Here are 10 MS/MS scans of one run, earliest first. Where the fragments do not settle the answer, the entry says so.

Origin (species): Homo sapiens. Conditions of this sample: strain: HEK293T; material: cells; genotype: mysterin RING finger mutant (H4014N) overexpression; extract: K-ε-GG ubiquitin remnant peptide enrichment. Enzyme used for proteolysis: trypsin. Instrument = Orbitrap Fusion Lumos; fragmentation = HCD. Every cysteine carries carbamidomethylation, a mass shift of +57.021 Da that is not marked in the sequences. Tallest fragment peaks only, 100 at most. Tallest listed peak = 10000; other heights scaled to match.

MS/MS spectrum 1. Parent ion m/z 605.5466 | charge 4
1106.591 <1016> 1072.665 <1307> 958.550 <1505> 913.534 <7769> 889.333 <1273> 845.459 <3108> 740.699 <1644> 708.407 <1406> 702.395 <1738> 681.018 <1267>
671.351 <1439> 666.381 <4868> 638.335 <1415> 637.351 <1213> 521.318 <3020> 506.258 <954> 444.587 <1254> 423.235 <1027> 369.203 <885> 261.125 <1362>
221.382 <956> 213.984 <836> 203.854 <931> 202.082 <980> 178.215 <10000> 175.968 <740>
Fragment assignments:
202.082 → b2
423.235 → y6++
444.587 → y10+++
666.381 → y10++
708.407 → y5
845.459 → y6
889.333 → b7
958.550 → y7
Candidate: SNCQHDFQAPYLLHGK[GG]YVK
Estimated probability: 90%
Calculated mass: 2418.1539 Da
Mass error: +1.4 ppm
Organism: Homo sapiens
Measured neutral mass: 2418.157 Da

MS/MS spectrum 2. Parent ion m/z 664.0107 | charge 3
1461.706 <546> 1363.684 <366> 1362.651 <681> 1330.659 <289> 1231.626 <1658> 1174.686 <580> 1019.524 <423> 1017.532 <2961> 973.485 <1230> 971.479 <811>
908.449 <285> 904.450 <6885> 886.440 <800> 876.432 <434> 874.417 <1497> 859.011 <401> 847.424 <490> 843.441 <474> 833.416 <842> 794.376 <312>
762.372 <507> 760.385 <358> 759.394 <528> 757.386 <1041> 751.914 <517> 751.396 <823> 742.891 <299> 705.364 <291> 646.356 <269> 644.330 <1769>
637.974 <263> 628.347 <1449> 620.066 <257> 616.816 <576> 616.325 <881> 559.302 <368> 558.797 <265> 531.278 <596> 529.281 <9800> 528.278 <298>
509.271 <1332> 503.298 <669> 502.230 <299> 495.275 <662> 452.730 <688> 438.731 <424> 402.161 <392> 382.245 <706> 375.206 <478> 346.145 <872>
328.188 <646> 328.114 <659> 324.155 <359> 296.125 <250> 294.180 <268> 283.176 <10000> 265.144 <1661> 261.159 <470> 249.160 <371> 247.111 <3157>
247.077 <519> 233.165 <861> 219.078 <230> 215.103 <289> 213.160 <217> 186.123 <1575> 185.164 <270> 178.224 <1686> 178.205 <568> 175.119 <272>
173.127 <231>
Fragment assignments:
185.164 → int(IV-CO)
186.123 → int(GK)
213.160 → int(IV)
215.103 → int(VD)
233.165 → a2
247.111 → y2
261.159 → b2
265.144 → y5++
283.176 → int(PGK)
328.188 → int(IVD)
346.145 → int(VDM)
375.206 → y3
382.245 → int(VPGK)
452.730 → b8++
503.298 → b3
509.271 → b9++
529.281 → y5
616.325 → b11++
628.347 → y6
759.394 → y7
762.372 → b6
833.416 → b7
874.417 → y8
886.440 → b8-H2O
904.450 → b8
973.485 → y9
1017.532 → b9
1231.626 → b11
Candidate: FLK[GG]SGDAAIVDMVPGKPM
Estimated probability: 99%
Calculated mass: 1989.0064 Da
Mass error: +2.0 ppm
Measured neutral mass: 1989.010 Da

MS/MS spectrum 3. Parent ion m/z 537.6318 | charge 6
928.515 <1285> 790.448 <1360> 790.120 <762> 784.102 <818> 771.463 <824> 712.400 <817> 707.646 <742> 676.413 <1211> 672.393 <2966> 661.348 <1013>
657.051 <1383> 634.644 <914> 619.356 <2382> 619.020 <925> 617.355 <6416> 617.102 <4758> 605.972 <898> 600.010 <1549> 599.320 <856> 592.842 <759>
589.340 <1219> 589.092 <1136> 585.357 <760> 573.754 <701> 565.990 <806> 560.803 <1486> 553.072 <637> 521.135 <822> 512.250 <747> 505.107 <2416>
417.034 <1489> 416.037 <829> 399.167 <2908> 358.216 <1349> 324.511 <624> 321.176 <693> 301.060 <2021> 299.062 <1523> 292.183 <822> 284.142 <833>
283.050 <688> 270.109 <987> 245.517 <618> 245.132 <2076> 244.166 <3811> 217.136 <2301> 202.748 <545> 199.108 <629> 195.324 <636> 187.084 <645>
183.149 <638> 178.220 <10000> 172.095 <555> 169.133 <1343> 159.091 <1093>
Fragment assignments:
159.091 → imm. W
217.136 → a2
244.166 → y2
245.132 → b2
358.216 → b3
399.167 → int(PWD)
512.250 → int(LPWD)
560.803 → y10++
585.357 → y5
600.010 → y15+++
619.020 → y16+++
672.393 → y6
771.463 → y7
790.120 → y20+++
790.448 → y20+++ 13C
Candidate: IMLPWDPTGK[GG]IGPKK[GG]PLPDHVSIVEPK
Estimated probability: 15%
Could also be: IMLPWDPTGK[GG]IGPK[GG]KPLPDHVSIVEPK [10%]; IMLPWDPTGKIGPK[GG]K[GG]PLPDHVSIVEPK [10%]
Measured neutral mass: 3219.747 Da

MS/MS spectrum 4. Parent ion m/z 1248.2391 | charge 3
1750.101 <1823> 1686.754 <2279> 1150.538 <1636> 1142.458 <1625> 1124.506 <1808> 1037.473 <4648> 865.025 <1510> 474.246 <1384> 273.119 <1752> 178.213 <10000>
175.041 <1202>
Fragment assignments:
273.119 → int(SGQ)
474.246 → y4
1037.473 → y10
1150.538 → y11
Candidate: VSGQPQSVTASSDK[GG]AFEDWLNDDLGSYQGAQGNR as its M+1 isotope
Estimated probability: 60%
Measured neutral mass: 3741.695 Da (M+1 peak)

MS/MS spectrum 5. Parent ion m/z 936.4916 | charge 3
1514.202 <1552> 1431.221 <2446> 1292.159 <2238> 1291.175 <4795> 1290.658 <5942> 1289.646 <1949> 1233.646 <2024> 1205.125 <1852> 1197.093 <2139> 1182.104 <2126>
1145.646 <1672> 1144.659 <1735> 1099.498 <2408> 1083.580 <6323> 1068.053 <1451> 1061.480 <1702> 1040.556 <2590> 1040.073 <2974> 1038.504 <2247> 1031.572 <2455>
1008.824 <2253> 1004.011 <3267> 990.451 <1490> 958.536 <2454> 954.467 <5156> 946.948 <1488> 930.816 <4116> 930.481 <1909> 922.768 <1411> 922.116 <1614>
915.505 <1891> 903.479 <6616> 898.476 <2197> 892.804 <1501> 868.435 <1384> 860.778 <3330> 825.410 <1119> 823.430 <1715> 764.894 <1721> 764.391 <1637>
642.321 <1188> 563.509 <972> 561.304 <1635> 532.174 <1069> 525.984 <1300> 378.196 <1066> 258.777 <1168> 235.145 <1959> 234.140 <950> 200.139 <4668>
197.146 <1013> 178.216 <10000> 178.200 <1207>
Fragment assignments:
200.139 → a2
378.196 → y4
642.321 → b5
898.476 → y24+++
903.479 → y9
930.481 → precursor-H2O+++
930.816 → precursor-NH3+++
958.536 → y18++
1031.572 → y10
1040.073 → y19++
1083.580 → y20++
1144.659 → y11
1290.658 → y23++
Candidate: NLN[Deamidated]GK[GG]SYSMIVNNLLKPISVEGSSK
Estimated probability: 80%
Measured neutral mass: 2806.453 Da

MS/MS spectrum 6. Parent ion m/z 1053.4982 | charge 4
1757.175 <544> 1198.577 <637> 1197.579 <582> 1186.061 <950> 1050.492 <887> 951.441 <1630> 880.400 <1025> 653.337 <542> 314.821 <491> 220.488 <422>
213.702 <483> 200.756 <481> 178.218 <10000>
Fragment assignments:
880.400 → y8
951.441 → y9
1050.492 → y10
1197.579 → y11
1198.577 → y11 13C
Candidate: NNAYPHK[GG]AGFAQPSGLSLASEDPWSCLFVADSESSTVR as its M+1 isotope
Estimated probability: 55%
Measured neutral mass: 4209.964 Da (M+1 peak)

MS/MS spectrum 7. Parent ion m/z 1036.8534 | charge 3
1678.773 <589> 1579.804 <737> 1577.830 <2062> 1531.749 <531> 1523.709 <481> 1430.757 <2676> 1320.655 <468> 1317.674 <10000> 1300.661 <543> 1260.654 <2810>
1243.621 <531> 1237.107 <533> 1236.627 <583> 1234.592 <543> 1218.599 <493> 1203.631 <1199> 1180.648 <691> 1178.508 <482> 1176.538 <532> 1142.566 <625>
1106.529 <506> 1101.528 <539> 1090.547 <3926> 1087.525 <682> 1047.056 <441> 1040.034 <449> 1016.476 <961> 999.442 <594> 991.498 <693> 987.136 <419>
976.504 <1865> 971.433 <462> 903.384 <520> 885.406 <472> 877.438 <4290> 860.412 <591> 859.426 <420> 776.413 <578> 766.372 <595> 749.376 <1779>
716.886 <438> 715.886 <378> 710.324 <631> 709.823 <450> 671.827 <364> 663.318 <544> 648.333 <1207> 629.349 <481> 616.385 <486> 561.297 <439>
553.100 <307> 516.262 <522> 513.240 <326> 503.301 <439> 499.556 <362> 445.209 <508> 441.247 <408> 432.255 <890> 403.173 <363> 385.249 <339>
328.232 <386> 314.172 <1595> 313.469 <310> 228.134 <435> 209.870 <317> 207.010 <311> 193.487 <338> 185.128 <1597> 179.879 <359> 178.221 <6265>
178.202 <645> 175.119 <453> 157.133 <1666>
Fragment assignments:
1180.648 → y8
1203.631 → y18++
1260.654 → y19++
1317.674 → y21++
1531.749 → b13
Candidate: LLSCGGNWYRPLNSHATLLDKYWTK[GG] as its M+1 isotope
Estimated probability: 40%
Measured neutral mass: 3107.538 Da (M+1 peak)

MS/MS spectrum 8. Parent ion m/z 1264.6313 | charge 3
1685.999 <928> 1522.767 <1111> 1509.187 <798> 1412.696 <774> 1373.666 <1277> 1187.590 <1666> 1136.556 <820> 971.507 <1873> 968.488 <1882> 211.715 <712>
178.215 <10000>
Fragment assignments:
968.488 → b8
971.507 → y8
1187.590 → y10
1373.666 → y11
Candidate: EAHQLFLEPEVLDPESVELK[GG]WSEPNEEELIK as its M+1 isotope
Estimated probability: 60%
Measured neutral mass: 3790.872 Da (M+1 peak)

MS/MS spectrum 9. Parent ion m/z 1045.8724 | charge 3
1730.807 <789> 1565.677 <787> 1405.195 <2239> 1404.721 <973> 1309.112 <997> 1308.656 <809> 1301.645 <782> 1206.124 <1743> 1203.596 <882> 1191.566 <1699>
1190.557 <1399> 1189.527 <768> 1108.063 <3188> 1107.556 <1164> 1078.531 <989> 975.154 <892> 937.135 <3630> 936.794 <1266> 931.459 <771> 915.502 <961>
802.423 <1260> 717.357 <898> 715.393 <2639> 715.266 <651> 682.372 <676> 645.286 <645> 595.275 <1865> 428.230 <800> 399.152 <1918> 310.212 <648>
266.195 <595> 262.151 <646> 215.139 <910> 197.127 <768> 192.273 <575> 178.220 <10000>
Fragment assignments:
197.127 → b2-H2O
215.139 → b2
262.151 → y2
310.212 → b3-H2O
715.393 → y6
802.423 → y7
915.502 → y8
1108.063 → y18++
1190.557 → y10
1191.566 → y10 13C
1206.124 → y20++
1404.721 → y24++
Candidate: LTLPNGEPVPCLLLAN[Deamidated]K[GG]CDLSPWAVSR
Estimated probability: 65%
Could also be: LTLPN[Deamidated]GEPVPCLLLANK[GG]CDLSPWAVSR [25%]
Organism: Homo sapiens
Measured neutral mass: 3134.595 Da

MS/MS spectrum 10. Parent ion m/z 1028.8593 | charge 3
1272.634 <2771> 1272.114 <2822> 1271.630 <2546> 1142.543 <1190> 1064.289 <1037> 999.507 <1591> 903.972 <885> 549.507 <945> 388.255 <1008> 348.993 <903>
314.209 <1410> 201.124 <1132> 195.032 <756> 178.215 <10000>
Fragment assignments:
201.124 → b2
314.209 → b3
999.507 → y8
1271.630 → y21++
Candidate: TVIVEPQGGEK[GG]TNFDELLQVYYDAIK as its M+1 isotope
Estimated probability: 60%
Measured neutral mass: 3083.556 Da (M+1 peak)